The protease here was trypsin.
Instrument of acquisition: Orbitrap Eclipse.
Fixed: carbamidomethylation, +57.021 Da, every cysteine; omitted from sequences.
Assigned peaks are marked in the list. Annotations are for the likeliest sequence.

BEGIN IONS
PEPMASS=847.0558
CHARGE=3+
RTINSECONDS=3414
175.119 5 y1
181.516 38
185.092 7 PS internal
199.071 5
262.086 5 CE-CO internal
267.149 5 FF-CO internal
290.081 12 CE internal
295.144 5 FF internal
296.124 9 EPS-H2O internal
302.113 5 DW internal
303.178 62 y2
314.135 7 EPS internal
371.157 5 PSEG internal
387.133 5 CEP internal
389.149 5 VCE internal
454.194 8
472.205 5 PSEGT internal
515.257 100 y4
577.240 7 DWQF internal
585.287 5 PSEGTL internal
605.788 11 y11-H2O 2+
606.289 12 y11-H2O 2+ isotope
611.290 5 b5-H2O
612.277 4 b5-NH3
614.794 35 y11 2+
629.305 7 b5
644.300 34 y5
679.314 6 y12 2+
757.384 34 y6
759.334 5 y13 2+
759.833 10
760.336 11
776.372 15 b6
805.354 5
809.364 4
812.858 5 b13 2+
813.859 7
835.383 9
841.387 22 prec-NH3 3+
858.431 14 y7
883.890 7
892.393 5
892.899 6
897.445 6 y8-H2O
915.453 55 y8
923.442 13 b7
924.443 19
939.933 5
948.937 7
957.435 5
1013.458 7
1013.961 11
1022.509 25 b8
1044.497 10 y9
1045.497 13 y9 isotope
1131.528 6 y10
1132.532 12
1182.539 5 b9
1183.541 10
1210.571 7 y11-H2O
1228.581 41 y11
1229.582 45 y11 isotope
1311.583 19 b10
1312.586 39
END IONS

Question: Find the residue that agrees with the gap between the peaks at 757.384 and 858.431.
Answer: The interval measures 101.047 and matches threonine (T), residue mass 101.048.

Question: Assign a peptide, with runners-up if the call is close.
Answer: AKDWQFFVCEPSEGTLEPDQR
Confidence in the match: confident, 99%